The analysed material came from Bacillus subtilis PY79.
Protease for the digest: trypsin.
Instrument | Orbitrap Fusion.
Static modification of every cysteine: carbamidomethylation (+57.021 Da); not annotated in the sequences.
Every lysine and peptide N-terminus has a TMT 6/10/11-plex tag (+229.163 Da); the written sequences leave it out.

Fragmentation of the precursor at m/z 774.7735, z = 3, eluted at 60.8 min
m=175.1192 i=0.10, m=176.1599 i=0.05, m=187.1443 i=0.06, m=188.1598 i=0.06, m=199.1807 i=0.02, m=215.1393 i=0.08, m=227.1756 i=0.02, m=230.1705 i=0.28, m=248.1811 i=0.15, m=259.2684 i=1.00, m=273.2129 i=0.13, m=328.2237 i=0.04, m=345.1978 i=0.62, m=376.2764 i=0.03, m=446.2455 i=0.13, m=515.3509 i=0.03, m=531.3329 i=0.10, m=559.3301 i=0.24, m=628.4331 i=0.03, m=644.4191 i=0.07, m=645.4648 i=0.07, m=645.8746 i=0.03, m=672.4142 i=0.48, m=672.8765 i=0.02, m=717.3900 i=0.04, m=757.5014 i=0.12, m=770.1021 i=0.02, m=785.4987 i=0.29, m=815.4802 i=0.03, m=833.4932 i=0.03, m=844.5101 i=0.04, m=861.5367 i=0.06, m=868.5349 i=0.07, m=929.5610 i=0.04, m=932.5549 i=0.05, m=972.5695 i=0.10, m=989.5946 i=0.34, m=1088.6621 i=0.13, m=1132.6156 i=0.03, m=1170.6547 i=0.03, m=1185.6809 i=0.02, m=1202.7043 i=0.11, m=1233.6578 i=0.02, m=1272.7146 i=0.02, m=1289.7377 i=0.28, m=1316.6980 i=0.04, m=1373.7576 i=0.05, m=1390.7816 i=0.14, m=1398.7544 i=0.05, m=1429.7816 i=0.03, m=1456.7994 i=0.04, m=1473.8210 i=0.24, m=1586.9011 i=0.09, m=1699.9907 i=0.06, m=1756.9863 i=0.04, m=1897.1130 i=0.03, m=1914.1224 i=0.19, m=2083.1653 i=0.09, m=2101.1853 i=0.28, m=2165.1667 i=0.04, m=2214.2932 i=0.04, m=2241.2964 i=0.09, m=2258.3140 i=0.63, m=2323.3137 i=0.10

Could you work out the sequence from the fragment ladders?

The precursor is at m/z 774.7735, its charge is 3+, and its neutral mass is 2321.299 Da.

Reading the y ions from the C-terminus, with water plus a proton (19.018) as the start:
y1 175.1192: +156.1014 = R
y3 645.4648: +470.3456 = possibly K(+229.16) + L/I
y5 861.5367: +216.0719 = possibly D + T, or E + S
y(n) 989.5946: +128.0579 = possibly Q, or A + G
y(n) 1088.6621: +99.0675 = V
y(n) 1202.7043: +114.0422 = N
y(n) 1289.7377: +87.0334 = S
y(n) 1390.7816: +101.0439 = T
The gap from the last y ion to the whole peptide (MH+) is 931.52, which corresponds to an unread stretch

b series from the N-terminal end, starting value H+ (1.007):
b1 345.1978: +344.1905 = perhaps D, after taking off the terminal +229.16
b2 446.2455: +101.0477 = T
b3 559.3301: +113.0846 = L/I
b4 672.4142: +113.0841 = L/I
b5 785.4987: +113.0845 = L/I

b 785.4987 plus y 1390.7816 differs from the neutral mass plus two protons by 147.03 = M(+15.99)

These singly charged ions give only part of the sequence: <gap 344.1905>TLLLM[Oxidation]TSNV<gap 128.0579><gap 216.0719><gap 470.3456>R. Leu and Ile weigh the same, so both are written L.

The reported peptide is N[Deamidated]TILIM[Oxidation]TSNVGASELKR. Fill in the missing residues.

The gap of 344.1905 is [TMT6plex]-N[Deamidated], calculated 344.190.
The gap of 128.0579 is GA, calculated 128.059.
The gap of 216.0719 is SE, calculated 216.075.
The gap of 470.3456 is LK[TMT6plex], calculated 470.342.
Total: 2321.303 Da calculated, 2321.299 Da from the precursor.

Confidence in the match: secure
Ion assignments: 175.1192 y1 | 645.4648 y3 | 861.5367 y5 | 989.5946 y7 | 1088.6621 y8 | 1202.7043 y9 | 1289.7377 y10 | 1390.7816 y11 | 345.1978 b1 | 446.2455 b2 | 559.3301 b3 | 672.4142 b4 | 785.4987 b5 | 515.3509 y2-NH3 | 628.4331 y3-NH3 | 844.5101 y5-NH3 | 972.5695 y7-NH3 | 1185.6809 y9-NH3 | 1272.7146 y10-NH3 | 1373.7576 y11-NH3 | 1473.8210 y12-CH4SO | 1586.9011 y13-CH4SO | 1699.9907 y14-CH4SO | 1914.1224 y16-CH4SO | 868.5349 b6-CH4SO | 1170.6547 b9-CH4SO | 1316.6980 b10-NH3 | 531.3329 a3 | 644.4191 a4 | 757.5014 a5 | 187.1443 internal-TI-CO | 199.1807 internal-IL-CO | 215.1393 internal-TI | 227.1756 internal-IL | 328.2237 internal-TIL | 230.1705 cleaved tag